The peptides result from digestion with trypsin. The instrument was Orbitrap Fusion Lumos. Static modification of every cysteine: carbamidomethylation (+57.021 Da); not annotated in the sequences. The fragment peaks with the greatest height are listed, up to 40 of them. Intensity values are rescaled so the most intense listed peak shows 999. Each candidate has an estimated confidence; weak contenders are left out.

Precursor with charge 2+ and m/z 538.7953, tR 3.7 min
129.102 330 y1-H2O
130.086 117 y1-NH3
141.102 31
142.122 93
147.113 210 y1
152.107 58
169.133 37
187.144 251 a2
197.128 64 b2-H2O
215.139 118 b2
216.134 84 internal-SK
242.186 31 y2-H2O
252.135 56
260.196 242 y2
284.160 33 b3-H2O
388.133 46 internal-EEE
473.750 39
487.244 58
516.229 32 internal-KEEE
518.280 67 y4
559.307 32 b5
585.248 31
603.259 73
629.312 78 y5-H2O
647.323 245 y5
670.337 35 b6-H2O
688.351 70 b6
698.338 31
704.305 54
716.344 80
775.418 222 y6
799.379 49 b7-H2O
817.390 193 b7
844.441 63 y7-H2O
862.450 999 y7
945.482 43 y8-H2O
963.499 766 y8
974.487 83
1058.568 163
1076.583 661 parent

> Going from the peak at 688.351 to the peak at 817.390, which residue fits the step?
A gap of 129.039 fits glutamate (E), residue mass 129.043.

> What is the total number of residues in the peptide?
9 amino acid residues.

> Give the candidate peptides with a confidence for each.
LTSKEEELK
How sure: 99%

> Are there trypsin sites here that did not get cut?
The count is 1, after K4.

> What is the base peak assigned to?
Ion y7 is the peak at m/z 862.450: the last 7 residues (SKEEELK), charge 1+.

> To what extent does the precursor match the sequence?
The computed m/z is 538.7953; the error is therefore -0.1 ppm.